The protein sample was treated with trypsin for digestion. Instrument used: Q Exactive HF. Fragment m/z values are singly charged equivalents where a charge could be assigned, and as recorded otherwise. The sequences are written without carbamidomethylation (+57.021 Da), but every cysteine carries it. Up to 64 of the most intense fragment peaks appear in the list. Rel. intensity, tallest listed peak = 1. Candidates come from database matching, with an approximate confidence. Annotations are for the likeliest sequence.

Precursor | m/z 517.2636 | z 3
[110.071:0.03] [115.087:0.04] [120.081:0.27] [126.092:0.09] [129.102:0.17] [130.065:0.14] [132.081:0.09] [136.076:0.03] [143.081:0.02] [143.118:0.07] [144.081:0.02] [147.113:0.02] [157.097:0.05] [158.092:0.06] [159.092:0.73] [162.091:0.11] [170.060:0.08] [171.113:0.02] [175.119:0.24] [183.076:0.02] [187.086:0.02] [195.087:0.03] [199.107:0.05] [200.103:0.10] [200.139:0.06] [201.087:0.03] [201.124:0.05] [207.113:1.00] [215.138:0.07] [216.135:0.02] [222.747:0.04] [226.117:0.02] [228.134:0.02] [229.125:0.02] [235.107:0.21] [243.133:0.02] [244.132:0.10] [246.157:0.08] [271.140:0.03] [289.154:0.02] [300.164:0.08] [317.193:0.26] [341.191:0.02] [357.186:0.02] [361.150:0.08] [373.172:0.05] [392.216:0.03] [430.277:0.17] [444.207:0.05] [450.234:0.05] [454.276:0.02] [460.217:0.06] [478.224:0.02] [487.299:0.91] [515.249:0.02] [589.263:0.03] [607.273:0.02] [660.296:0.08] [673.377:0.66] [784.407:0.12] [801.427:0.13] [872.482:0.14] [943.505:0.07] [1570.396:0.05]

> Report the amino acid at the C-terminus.
It is arginine (R).

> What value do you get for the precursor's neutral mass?
1548.769 Da, from (m/z − 1.00728) × 3.

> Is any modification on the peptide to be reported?
Negative.

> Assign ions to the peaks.
175.119: y1 +R, 246.157: y2 +A, 317.193: y3 +A, 430.277: y4 +L, 487.299: y5 +G, 673.377: y6 +W, 801.427: y7 +Q, 872.482: y8 +A, 943.505: y9 +A, 235.107: b2 +SF, 478.224: b5 +SGV, 607.273: b6 +E, 158.092: y1-17, 229.125: y2-17, 300.164: y3-17, 784.407: y7-17, 361.150: b4-18, 460.217: b5-18, 589.263: b6-18, 660.296: b7-18, 207.113: a2, 450.234: a5, 115.087: internal AA-28, 129.102: internal GV-28, 143.081: internal AA, 143.118: internal GL-28, 157.097: internal GV, 171.113: internal GL, 183.076: internal EA-18, 200.103: internal AQ, 201.087: internal EA, 271.140: internal AAQ, 373.172: internal SGVE, 120.081: imm F, 159.092: imm W

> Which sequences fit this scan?
SFSGVEAAQWGLAAR, probability 0.99

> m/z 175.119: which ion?
m/z 175.119: y1, the last residue (R), charge 1+.